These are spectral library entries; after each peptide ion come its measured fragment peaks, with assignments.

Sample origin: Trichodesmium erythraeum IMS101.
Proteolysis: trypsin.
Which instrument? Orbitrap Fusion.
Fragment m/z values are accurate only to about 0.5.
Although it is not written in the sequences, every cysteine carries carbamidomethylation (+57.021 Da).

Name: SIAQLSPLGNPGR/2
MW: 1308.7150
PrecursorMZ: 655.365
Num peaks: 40
128.86 23
136.04 19
173.10 48 a2
175.06 21 y1
187.04 19
199.06 20
200.10 35
201.09 39 b2
217.08 30
227.01 29
244.01 19 a3
258.11 26
272.07 41 b3
329.13 26 y3
341.11 34
382.04 19
400.21 23 b4
400.91 33
456.88 21
466.06 20
519.28 20
536.30 24
553.02 27
572.53 24
583.15 23
599.46 23
609.14 18
676.17 21
693.28 19 y7-17
708.26 18
709.27 22
710.27 100 y7
711.31 46 y7 iso1
712.25 18
791.30 20
797.39 97 y8
798.31 66
910.43 42 y9
911.41 61
912.39 31
Chance of being right: 99%

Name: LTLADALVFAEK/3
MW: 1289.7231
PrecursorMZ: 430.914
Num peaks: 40
147.08 75 y1
159.02 55
172.98 69
181.04 54
199.23 65
208.92 45
215.01 76 b2
224.97 45
241.06 50
258.00 73
265.25 52
270.97 46
276.10 58 y2
284.07 48
300.09 85 a3
316.09 48
325.14 59
333.08 87
334.13 76
343.01 76
347.10 80 y3
348.10 46
349.10 45
359.89 81
361.05 51
371.11 50
377.23 69
383.08 100
384.11 71
388.72 48
400.94 46
413.33 57
454.07 67
480.57 45
494.18 98 y4
495.12 70
519.09 43
585.26 56 b6
593.25 56 y5
632.31 64
Chance of being right: 98%

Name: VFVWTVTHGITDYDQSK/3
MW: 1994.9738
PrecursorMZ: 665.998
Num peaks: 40
129.10 16 y1-18
136.00 24 imm. Y
147.02 17 y1
159.09 22 imm. W
219.09 100 a2
220.06 16
234.13 24 y2
239.01 15 y4^2
247.06 63 b2
284.93 18
286.14 19
340.94 39
345.12 29 y3-17
346.11 16
355.02 35
358.89 71
387.05 17
429.03 26
582.16 18 y10^2
582.71 15
632.73 18 y11^2
633.26 17 b5
640.19 33 y5
641.22 17 y5 iso1
724.24 14 y13-17^2 or y13-18^2
732.72 24 y13^2
733.29 20
745.31 16
755.28 16 y6
825.81 22
826.24 25 y14^2
839.41 22
856.23 42 y7
857.29 30 y7 iso1
1026.37 50 y9
1027.35 44
1163.46 17 y10
1164.45 34
1264.40 18 y11
1265.46 20
Chance of being right: 99%

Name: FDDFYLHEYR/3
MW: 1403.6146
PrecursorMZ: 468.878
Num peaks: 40
136.00 81 imm. Y
136.95 28
137.44 15
137.87 16
175.03 27 y1
200.15 15
204.08 14
217.04 17
223.06 100
224.07 21
231.03 20
235.06 40 a2
240.08 11
263.01 19 b2
283.07 13
284.04 10
285.08 12
302.54 31 y4^2
303.15 11
338.18 51 y2
351.15 29
352.18 11
359.13 12 y5^2
378.00 21 b3
393.16 10
440.61 14 y6^2
448.14 15
514.15 13 y7^2
583.17 11
604.17 86 y4
605.17 27 y4 iso1
621.21 16
642.24 18
651.30 22
652.22 12
711.24 25
717.30 72 y5
718.24 35 y5 iso1
880.33 38 y6
881.31 13 y6 iso1
Chance of being right: 99%